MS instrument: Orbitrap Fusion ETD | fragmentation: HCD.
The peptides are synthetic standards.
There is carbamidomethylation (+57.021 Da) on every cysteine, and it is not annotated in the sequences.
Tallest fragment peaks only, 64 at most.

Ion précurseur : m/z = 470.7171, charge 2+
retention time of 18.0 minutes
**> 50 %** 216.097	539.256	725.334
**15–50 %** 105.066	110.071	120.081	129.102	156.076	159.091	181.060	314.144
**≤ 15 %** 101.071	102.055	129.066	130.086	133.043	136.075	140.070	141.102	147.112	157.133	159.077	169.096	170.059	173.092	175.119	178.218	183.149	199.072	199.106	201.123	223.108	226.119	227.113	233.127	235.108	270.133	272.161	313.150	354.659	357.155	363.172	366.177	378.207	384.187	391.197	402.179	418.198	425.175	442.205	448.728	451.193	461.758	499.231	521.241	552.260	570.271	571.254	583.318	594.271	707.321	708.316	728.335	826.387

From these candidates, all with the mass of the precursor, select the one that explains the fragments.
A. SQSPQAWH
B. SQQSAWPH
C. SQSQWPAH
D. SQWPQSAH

D, which is SQWPQSAH. For the b and y ions, the match counts are 4 for A, 4 for B, 5 for C and 11 for D.

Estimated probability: 0.99
Annotation: 539.256 [y5] | 216.097 [b2] | 725.334 [y6] | 159.091 [imm W] | 110.071 [imm H] | 156.076 [y1] | 314.144 [y3] | 384.187 [internal-PQSA] | 199.072 [b2-NH3] | 313.150 [internal-PQS] | 402.179 [b3] | 354.659 [y6-NH3 2+] | 708.316 [y6-NH3] | 363.172 [y6 2+] | 442.205 [y4] | 159.077 [internal-SA] | 707.321 [y6-H2O] | 226.119 [internal-PQ] | 270.133 [y5 2+] | 227.113 [y2] | 418.198 [y7-H2O 2+] | 101.071 [imm Q] | 425.175 [y4-NH3] | 521.241 [y5-H2O] | 499.231 [b4]